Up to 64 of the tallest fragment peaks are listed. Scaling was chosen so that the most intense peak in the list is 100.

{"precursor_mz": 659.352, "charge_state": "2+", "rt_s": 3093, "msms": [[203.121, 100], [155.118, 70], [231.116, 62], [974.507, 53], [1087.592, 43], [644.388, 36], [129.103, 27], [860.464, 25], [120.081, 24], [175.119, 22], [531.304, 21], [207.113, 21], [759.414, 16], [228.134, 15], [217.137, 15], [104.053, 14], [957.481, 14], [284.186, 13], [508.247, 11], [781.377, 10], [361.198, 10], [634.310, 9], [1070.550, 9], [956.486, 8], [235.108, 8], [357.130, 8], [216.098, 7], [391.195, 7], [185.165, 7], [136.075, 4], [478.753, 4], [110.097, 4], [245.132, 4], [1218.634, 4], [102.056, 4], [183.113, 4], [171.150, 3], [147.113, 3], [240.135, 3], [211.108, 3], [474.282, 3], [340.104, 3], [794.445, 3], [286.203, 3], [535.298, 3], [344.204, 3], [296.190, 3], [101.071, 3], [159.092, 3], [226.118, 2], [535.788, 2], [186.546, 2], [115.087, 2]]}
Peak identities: y1 = 175.119, y2 = 361.198, y3 = 474.282, y4 = 531.304, y5 = 644.388, y6 = 759.414, y7 = 860.464, y8 = 974.507, y9 = 1087.592, y10 = 1218.634, b2 = 231.116, b3 = 344.204, y8-NH3 = 957.481, y8-H2O 2+ = 478.753, y9-H2O 2+ = 535.298, y9-NH3 2+ = 535.788, a2 = 203.121, NT internal = 216.098, ML-CO internal = 217.137, LN internal = 228.134, ML internal = 245.132, M immonium = 104.053, W immonium = 159.092
Proposed peptide: VMLNTDLGLWR (confidence 99%)
PTMs: none
Theoretical neutral mass: 1316.6911 Da
Share of listed intensity explained: 63%
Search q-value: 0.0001
Taxon: Myxococcus xanthus

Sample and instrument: The sample under study is from Myxococcus xanthus DK 1622. Recorded for this sample: strain: DK1622 derivative. The proteins were cleaved with trypsin. Instrument for these spectra: Q Exactive.